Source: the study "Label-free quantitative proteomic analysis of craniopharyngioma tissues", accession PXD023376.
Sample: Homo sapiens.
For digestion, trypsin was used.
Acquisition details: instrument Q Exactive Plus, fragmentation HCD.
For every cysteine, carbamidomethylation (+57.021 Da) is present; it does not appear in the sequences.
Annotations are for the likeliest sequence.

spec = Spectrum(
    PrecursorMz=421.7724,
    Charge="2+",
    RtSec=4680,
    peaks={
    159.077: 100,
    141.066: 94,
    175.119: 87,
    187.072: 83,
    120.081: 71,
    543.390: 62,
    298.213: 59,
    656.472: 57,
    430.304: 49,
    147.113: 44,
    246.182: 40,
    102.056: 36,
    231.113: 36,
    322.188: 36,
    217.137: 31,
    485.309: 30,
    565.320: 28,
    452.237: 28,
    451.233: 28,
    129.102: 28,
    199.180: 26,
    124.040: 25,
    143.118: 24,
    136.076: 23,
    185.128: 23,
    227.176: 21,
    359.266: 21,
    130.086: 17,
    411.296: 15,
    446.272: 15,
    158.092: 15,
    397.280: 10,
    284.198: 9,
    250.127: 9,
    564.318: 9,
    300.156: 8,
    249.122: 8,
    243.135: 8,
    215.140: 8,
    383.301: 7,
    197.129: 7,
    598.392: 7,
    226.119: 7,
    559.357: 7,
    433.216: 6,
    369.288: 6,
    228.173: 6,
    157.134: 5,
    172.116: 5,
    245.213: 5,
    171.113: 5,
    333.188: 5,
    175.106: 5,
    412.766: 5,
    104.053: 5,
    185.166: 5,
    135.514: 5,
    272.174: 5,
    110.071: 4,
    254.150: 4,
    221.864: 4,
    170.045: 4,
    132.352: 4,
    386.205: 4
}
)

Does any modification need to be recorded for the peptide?
No reportable modification.

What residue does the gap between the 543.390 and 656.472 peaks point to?
Spacing 113.082 -> leucine or isoleucine (L/I), residue mass 113.084.

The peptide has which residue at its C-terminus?
Residue: lysine (K).

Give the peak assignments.
immonium E 102.056
y1-H2O 129.102
y1-NH3 130.086
y1 147.113
a2 159.077
b2 187.072
y2-H2O 228.173
y2 246.182
int ALV 284.198
int LLA 298.213
b3 300.156
y3 359.266
int LALV 397.280
int LLAL 411.296
prec-H2O^2+ 412.766
y4 430.304
y5 543.390
y6 656.472

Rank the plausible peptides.
  GELLALVK (almost certain, 99%)

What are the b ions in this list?
b2 and b3.